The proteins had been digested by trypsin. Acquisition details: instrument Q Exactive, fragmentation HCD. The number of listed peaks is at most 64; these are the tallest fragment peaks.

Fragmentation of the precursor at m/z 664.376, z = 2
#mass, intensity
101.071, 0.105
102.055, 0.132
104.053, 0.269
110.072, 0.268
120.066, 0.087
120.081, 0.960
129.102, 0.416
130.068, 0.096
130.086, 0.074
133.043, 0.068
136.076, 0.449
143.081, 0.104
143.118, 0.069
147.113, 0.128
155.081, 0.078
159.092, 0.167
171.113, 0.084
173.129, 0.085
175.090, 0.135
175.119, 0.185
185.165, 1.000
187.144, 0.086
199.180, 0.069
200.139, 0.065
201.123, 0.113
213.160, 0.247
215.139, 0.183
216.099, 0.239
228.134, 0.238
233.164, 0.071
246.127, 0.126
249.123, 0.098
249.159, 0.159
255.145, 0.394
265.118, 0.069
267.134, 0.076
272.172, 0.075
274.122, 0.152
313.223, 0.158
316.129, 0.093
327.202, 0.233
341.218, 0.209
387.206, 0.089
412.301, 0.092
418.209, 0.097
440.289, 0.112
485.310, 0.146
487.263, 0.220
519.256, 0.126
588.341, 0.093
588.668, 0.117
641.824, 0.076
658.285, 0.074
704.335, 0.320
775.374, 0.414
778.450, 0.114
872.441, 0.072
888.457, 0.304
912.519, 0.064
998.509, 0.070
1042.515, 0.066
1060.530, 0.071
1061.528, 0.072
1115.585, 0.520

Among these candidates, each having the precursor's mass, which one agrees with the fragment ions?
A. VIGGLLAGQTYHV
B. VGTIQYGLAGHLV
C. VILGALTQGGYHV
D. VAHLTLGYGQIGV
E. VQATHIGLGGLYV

Option: A; peptide: VIGGLLAGQTYHV.

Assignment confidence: highly likely, 90%
What each peak is: 101.071 -> Imm-Q, 110.072 -> Imm-H, 136.076 -> Imm-Y, 185.165 -> a2, 213.160 -> b2, 228.134 -> internal IGG, 255.145 -> y2, 327.202 -> b4, 341.218 -> internal IGGL, 418.209 -> y3, 440.289 -> b5, 519.256 -> y4, 704.335 -> y6, 775.374 -> y7, 888.457 -> y8, 1115.585 -> y11